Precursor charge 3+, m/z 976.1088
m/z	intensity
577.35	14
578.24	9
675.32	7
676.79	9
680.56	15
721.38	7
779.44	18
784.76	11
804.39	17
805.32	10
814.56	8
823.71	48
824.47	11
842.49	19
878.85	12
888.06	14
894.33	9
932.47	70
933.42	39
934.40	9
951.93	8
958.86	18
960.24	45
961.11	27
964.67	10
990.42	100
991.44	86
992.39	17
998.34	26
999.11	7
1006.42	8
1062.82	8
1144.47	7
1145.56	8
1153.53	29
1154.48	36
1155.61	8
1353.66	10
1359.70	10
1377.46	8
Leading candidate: [TMT6plex]-GAESTEQPDNTSQAQYPGDSSSDGLR
Est. probability: 90%
Chemical formula: C115[13C]4H185N34[15N]O51 | Calculated monoisotopic mass: 2925.3063 Da | Precursor error: -0.6 ppm | Bond coverage: 10 of 25 | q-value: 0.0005 | From protein: Homocysteine inducible ER protein with ubiquitin like domain 1 (Herpud1, A0A8I6B3C5) | Observed mass: 2925.305 Da
Assignments: y7+ at 721.38, y10+ at 990.42, y11+ at 1153.53, y11++ at 577.35, y13++ at 676.79, y15++ at 784.76, y19++ at 998.34, b5+ at 675.32, b6+ at 804.39, b7+ at 932.47, b9+ at 1144.47, b11+ at 1359.70, b11++ at 680.56, b14++ at 823.71, b14-H2O++ at 814.56, b16-H2O++ at 960.24, b6+ iso1 at 805.32, b7+ iso1 at 933.42

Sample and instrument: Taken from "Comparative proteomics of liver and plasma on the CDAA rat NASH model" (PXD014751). Biological source: Rattus norvegicus. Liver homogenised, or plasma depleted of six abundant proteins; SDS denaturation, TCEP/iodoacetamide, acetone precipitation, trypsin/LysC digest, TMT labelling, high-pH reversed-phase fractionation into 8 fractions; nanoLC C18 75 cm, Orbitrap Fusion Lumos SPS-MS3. Sample conditions: strain: Han Wistar (RjHan:WI); time: 12 weeks on diet; diet: CDAA and CSAA animals mixed in one TMT plex. Digestion of the proteins employed trypsin. Instrument and fragmentation method: Orbitrap Fusion Lumos, CID. MS2 resolution: low (0.5 m/z tolerance).